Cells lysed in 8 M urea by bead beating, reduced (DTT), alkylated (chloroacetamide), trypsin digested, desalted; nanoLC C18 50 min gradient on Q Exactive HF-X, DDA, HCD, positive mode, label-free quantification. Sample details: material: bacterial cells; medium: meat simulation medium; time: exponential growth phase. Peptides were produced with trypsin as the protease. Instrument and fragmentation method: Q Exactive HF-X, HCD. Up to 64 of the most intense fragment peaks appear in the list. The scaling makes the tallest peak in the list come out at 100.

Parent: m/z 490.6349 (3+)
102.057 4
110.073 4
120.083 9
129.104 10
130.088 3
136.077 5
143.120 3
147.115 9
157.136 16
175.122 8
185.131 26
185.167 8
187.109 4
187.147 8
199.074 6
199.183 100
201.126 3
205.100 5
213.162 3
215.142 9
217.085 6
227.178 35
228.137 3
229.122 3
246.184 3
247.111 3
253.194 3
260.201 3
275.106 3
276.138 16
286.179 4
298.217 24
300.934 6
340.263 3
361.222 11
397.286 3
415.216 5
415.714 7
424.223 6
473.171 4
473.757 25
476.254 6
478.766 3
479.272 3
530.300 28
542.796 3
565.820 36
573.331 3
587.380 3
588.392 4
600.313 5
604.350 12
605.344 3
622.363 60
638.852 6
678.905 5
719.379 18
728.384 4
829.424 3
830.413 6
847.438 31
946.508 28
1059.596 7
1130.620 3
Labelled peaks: [(157.14, "int. LA-CO"), (175.12, "y1"), (185.13, "int. LA"), (185.17, "int. IV-CO"), (187.11, "int. SV"), (199.18, "a2"), (213.16, "int. IV"), (227.18, "b2"), (228.14, "int. VQ"), (298.22, "int. ILA"), (340.26, "b3"), (361.22, "y3"), (397.29, "int. LAIV"), (415.22, "y7-H2O 2+"), (415.71, "y7-NH3 2+"), (424.22, "y7 2+"), (473.76, "y8 2+"), (476.25, "y4"), (530.30, "y9 2+"), (565.82, "y10 2+"), (604.35, "y5"), (622.36, "y11 2+"), (678.91, "y12 2+"), (719.38, "y6"), (829.42, "y7-H2O"), (830.41, "y7-NH3"), (847.44, "y7"), (946.51, "y8"), (1059.60, "y9")]
Likeliest peptide: LILAIVQDKDSVR
Match confidence: 99%
Other possibilities: none
Theoretical neutral mass: 1468.8613 Da
Error: +14.6 ppm
Intensity explained: 76%
Cleavages seen: 11 of 12
Protein: Cyclic-di-AMP receptor (CKN69_07375, A0A4R9CJ64)
Protein positions: 3-15
Measured neutral mass: 1468.883 Da
Residues whose order the peaks leave open: S11-V12